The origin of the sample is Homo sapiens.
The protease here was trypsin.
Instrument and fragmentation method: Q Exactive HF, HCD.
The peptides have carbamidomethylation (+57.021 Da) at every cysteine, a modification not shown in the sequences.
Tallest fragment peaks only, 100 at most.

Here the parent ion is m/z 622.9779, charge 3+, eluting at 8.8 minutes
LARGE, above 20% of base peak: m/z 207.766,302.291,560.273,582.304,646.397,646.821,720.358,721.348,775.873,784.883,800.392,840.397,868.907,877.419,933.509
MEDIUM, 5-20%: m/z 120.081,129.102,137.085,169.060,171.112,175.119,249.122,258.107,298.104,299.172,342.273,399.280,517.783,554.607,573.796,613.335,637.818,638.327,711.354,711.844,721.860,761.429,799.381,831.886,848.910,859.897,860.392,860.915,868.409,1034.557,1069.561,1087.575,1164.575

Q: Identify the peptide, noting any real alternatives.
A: {"LGQEFEETTADNRKTK": "almost certain, 99%"}

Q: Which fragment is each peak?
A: 120.081: Imm-F; 129.102: y1-H2O; 171.112: b2; 258.107: int. QE; 299.172: b3; 517.783: y9++; 573.796: y10-NH3++; 582.304: y10++; 637.818: y11-H2O++; 646.397: y5; 646.821: y11++; 711.354: y12-H2O++; 711.844: y12-NH3++; 720.358: y12++; 761.429: y6; 775.873: y13-H2O++; 784.883: y13++; 840.397: y14-NH3++; 848.910: y14++; 860.915: b15++; 868.409: y15-H2O++; 868.907: y15-NH3++; 877.419: y15++; 933.509: y8; 1034.557: y9

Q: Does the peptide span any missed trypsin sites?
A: 2, namely after R13 and K14.